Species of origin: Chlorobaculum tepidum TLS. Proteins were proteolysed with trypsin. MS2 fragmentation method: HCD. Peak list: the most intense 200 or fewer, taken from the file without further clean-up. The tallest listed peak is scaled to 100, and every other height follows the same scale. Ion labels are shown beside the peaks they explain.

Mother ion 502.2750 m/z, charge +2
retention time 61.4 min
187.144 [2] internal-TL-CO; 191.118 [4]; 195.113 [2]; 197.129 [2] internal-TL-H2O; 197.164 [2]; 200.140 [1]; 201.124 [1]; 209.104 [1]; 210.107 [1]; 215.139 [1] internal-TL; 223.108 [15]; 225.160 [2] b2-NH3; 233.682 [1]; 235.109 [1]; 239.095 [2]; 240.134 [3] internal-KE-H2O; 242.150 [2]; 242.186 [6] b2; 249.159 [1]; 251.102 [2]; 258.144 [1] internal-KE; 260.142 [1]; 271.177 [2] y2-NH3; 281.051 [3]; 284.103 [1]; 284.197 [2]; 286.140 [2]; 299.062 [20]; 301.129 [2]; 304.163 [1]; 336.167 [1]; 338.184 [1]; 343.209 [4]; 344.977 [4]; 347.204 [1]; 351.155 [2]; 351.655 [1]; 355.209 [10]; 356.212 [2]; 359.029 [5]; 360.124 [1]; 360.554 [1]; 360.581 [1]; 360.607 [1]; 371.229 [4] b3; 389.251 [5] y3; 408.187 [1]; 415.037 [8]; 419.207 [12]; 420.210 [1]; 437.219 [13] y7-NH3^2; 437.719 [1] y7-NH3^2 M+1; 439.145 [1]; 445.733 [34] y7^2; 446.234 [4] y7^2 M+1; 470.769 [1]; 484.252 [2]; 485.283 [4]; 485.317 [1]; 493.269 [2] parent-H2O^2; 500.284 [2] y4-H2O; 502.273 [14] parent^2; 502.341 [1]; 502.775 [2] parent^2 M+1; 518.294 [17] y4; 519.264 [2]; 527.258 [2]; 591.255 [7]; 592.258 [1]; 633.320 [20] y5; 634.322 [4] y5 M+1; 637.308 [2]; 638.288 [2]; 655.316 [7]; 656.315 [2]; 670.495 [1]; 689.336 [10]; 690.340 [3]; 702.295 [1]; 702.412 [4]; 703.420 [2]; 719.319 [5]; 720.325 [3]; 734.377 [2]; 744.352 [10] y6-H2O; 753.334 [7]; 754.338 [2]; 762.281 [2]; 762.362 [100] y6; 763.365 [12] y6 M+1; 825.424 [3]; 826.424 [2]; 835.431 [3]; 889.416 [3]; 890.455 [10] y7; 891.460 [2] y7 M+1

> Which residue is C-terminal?
Arginine, R.

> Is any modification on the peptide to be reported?
Modifications to report: none.

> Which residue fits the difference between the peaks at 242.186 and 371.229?
The peaks are 129.043 apart, matching glutamate (E) with residue mass 129.043.

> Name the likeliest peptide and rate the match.
LKEDETLR
Confidence: firm, 99%

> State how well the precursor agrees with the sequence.
The calculated m/z is 502.2746, so the error is +0.9 ppm.

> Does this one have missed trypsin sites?
1, after K2.

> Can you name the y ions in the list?
y3, y4, y5, y6 and y7.